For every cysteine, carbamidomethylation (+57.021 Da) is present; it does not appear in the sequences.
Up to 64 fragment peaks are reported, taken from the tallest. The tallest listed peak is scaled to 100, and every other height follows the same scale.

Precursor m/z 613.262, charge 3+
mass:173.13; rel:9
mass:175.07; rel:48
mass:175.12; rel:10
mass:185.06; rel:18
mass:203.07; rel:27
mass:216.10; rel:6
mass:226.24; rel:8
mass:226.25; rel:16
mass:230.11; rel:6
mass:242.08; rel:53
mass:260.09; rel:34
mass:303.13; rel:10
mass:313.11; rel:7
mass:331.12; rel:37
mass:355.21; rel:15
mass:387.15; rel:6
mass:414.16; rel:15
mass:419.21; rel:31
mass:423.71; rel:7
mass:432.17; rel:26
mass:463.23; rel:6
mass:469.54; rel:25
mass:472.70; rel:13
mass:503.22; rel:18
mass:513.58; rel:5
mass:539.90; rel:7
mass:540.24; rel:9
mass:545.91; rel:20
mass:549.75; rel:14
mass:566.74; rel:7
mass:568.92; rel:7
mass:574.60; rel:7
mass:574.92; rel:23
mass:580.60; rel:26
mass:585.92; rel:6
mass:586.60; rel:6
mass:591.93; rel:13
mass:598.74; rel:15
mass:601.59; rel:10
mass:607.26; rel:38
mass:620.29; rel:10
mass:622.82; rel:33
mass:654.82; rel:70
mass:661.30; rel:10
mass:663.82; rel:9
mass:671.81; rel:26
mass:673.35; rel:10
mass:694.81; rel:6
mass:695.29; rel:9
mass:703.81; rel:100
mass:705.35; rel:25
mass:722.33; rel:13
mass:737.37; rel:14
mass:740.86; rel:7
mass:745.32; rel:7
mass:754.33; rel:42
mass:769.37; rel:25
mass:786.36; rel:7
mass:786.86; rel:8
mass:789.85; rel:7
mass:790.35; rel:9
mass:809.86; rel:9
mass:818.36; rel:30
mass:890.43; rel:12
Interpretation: DSGATPIHDGMRT[Phospho]PM[Oxidation]R
Est. probability: 0.98
Modified residues: phosphorylation on T13 and oxidation on M15 | Elemental formula: C70H117N24O28PS2 | Calculated monoisotopic mass: 1836.7648 Da | Explained intensity: 80% | Source protein: Putative transcription elongation factor SPT5 homolog 1 (At4g08350, Q9STN3) | Species: Arabidopsis thaliana | Residues whose order the peaks leave open: P6-I7, H8-D9, G10-T13, P14-M15
Ion assignments: 703.81 = y11(2+) | 654.82 = y11-98(2+) | 242.08 = b3-18 | 175.07 = a2 | 754.33 = y12(2+) | 607.26 = prec-18(3+) | 331.12 = b4 | 260.09 = b3 | 419.21 = y3 | 818.36 = y14(2+) | 203.07 = b2 | 432.17 = b5 | 580.60 = prec-98(3+) | 671.81 = y11-64(2+) | 769.37 = y14-98(2+) | 705.35 = y12-98(2+) | 574.92 = y15(3+) | 545.91 = y14(3+) | 185.06 = b2-18 | 355.21 = y3-64 | 414.16 = b5-18 | 598.74 = y9(2+) | 549.75 = y9-98(2+) | 472.70 = y7(2+) | 591.93 = prec-64(3+) | 722.33 = y12-64(2+) | 303.13 = a4 | 175.12 = y1 | 661.30 = b13-98(2+) | 790.35 = y13(2+)+i | 695.29 = y11-17(2+) | 786.86 = y14-64(2+)+i | 789.85 = y13(2+) | 740.86 = y13-98(2+) | 786.36 = y14-64(2+) | 745.32 = y12-18(2+) | 423.71 = y7-98(2+) | 566.74 = y9-64(2+) | 313.11 = b4-18 | 230.11 = int(GAT) | 216.10 = int(SGA) | 694.81 = y11-18(2+) | 463.23 = int(PIHD)

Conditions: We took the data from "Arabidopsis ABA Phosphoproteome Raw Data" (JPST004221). This one is from Arabidopsis thaliana. The sample: strain: Col-0; genotype: wild type; material: root; treatment: abscisic acid (ABA); dose: 50 µM; time: 0 min; extract: phosphopeptide enrichment (HAMMOC). The protease used was trypsin. Mass spectrometer Q Exactive, fragmentation HCD.